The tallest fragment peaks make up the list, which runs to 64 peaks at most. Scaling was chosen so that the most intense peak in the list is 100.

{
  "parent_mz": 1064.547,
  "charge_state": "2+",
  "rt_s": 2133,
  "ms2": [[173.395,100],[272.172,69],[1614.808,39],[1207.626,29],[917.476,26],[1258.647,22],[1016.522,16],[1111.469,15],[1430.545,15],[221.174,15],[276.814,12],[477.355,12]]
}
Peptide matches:
1) LAETVGADINQVSTALGTDPR (90%)
Modified residues: none
Calculated mass: 2127.0808 Da
Share of listed intensity explained: 46%
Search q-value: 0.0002
Protein: UDP-glucose 6-dehydrogenase (tuaD, A0A0D8FUI7)
Protein positions: 229-249
Peak identities: 272.172 = y2; 917.476 = y9; 1016.522 = y10; 1258.647 = y12; 1614.808 = y16

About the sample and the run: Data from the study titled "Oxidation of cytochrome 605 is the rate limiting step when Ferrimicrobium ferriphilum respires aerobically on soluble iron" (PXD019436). The sample was obtained from Ferrimicrobium acidiphilum DSM 19497. Conditions of this sample: run type: fraction series; strain: DSM 19497; material: cells; fraction: basic reverse phase fraction 10. Proteolysis was carried out with trypsin. Mass spectrometer: Orbitrap Fusion. Fragmentation method: HCD.